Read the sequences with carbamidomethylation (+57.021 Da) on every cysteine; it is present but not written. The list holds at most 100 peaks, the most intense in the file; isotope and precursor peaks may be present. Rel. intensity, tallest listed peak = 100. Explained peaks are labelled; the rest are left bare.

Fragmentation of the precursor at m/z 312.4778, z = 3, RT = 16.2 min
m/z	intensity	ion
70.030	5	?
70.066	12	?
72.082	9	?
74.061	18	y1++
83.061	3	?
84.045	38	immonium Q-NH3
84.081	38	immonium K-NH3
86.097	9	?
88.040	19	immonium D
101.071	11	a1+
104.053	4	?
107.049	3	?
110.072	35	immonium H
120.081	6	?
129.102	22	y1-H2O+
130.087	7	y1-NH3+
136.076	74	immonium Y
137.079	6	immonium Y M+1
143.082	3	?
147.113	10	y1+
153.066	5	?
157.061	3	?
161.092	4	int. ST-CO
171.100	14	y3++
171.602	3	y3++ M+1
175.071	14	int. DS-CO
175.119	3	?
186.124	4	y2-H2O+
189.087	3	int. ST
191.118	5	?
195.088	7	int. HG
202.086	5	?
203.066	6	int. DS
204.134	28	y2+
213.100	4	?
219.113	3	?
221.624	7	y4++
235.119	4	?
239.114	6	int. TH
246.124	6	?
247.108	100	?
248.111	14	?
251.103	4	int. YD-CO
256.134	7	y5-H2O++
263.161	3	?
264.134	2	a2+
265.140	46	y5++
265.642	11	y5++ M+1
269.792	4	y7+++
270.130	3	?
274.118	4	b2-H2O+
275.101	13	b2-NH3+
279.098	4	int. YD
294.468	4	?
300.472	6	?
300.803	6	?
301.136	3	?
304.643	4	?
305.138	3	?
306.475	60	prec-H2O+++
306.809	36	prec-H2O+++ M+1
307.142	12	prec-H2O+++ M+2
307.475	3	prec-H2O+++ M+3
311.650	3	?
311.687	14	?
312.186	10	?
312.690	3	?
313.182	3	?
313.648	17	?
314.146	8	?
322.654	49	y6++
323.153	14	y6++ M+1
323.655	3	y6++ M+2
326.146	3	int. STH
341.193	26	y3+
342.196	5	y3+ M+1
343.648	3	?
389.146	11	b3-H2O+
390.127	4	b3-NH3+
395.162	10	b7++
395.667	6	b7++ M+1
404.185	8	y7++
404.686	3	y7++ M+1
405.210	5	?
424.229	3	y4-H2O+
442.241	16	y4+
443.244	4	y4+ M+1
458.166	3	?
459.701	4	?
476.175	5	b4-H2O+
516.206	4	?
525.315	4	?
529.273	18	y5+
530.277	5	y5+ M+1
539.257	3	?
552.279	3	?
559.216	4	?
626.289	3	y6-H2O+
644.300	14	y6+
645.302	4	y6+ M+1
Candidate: QYDSTHGK
Estimated confidence: 0.99
PTMs: none | Precursor error: -3.1 ppm | Explained intensity: 71% | Bond coverage: 7 of 7 | Protein's organism: Homo sapiens

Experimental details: Species: Homo sapiens. Sample conditions: material: glioblastoma cell line cells. The fragmentation method was HCD.